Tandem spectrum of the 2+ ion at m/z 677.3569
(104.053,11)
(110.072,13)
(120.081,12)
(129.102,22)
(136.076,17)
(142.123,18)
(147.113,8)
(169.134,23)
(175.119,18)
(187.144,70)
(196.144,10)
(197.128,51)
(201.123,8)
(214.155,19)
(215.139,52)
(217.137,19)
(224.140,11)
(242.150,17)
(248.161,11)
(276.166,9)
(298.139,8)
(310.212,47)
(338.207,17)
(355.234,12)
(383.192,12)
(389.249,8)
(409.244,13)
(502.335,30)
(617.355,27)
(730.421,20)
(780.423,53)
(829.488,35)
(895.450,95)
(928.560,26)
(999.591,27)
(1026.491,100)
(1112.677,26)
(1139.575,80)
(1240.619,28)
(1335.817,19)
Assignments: 175.119 is y1 +R | 276.166 is y2 +T | 389.249 is y3 +L | 502.335 is y4 +L | 617.355 is y5 +D | 780.423 is y6 +Y | 895.450 is y7 +D | 1026.491 is y8 +M | 1139.575 is y9 +L | 1240.619 is y10 +T | 215.139 is b2 +IT | 197.128 is b2-H2O | 310.212 is b3-H2O | 187.144 is a2 | 104.053 is immonium M | 136.076 is immonium Y
Candidate sequences:
1. ITLMDYDLLTR | 0.99
Matched intensity: 63%
Species: Nematostella vectensis

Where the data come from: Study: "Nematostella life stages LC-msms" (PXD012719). The sample material stems from Nematostella vectensis. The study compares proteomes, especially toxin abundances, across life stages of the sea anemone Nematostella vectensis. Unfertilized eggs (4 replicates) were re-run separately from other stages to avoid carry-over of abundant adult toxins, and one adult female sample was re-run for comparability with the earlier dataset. The sample was digested using trypsin. Which instrument? Q Exactive. These are deconvoluted peaks, so an ion of higher charge, the precursor included, can appear at its 1+ m/z.